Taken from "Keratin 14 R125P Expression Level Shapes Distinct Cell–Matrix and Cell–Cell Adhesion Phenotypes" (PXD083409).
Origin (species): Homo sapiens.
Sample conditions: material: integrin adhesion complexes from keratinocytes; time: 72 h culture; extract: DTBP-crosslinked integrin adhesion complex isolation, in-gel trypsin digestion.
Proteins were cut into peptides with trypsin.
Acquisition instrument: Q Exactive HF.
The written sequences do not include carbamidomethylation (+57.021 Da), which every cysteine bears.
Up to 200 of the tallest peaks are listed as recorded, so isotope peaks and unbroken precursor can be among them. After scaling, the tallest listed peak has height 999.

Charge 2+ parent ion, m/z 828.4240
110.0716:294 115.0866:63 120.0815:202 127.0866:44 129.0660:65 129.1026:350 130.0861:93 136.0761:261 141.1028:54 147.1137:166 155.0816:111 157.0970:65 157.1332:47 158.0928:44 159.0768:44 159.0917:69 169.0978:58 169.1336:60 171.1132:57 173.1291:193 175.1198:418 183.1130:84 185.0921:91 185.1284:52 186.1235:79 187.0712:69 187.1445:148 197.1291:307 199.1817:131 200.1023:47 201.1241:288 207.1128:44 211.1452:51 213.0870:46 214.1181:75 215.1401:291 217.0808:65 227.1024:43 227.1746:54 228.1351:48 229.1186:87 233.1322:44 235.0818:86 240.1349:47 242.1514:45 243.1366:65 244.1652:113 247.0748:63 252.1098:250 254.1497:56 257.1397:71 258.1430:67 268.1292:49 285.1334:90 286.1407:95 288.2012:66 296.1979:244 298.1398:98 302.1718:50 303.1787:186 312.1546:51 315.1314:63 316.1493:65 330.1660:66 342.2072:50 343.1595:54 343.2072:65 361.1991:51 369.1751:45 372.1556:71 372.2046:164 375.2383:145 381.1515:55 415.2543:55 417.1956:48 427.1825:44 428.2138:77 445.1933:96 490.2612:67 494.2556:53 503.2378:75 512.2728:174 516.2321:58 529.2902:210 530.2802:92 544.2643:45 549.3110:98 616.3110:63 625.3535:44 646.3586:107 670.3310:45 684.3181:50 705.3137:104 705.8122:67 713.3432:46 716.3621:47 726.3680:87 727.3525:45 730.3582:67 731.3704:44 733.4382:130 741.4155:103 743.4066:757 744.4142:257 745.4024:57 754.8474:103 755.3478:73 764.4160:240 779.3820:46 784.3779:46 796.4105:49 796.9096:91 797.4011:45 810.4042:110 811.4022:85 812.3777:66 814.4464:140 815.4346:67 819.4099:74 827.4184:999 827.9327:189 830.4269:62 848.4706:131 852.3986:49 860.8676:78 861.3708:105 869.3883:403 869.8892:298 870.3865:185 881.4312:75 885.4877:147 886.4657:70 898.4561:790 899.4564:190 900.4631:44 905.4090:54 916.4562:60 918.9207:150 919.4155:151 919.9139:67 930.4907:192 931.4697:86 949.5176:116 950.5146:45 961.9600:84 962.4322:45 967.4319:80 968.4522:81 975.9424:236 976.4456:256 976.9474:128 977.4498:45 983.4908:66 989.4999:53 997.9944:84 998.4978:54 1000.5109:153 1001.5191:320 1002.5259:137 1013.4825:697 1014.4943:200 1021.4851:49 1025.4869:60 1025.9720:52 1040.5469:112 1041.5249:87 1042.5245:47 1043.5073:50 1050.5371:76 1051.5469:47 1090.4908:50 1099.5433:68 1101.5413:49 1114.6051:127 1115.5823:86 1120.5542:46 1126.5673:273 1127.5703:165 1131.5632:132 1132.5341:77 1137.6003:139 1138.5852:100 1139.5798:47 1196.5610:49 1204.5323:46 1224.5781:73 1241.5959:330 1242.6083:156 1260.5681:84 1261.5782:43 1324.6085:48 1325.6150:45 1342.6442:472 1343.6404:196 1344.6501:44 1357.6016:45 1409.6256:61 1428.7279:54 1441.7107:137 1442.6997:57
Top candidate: LTVTDLDAPNSPAWR
Confidence: secure
Precursor error: +1.2 ppm
Bond coverage: 9 of 14
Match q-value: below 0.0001
Protein's organism: Homo sapiens
Neutral mass: 1654.833 Da
Residues whose order the peaks leave open: L1-T2, A8-S11, P12-A13
Interpreted peaks: y1 175.1198, y2 361.1991, y4 529.2902, y8 898.4561, y9 1013.4825, y10 1126.5673, y11 1241.5959, y12 1342.6442, y13 1441.7107, b2 215.1401, b4 415.2543, b5 530.2802, y1-NH3 158.0928, y6-NH3 713.3432, y8-NH3 881.4312, y11-NH3 1224.5781, b2-H2O 197.1291, b3-H2O 296.1979, b5-H2O 512.2728, b6-H2O 625.3535, a2 187.1445, internal VTD-H2O 298.1398, internal TVT 302.1718, internal TDL-H2O 312.1546, internal VTD 316.1493, internal TDL 330.1660, internal TDLD 445.1933, W immonium 159.0917, y8 13C 899.4564, y8 13C2 900.4631, y9 13C 1014.4943, y10 13C 1127.5703, y11 13C 1242.6083, y12 13C 1343.6404, y12 13C2 1344.6501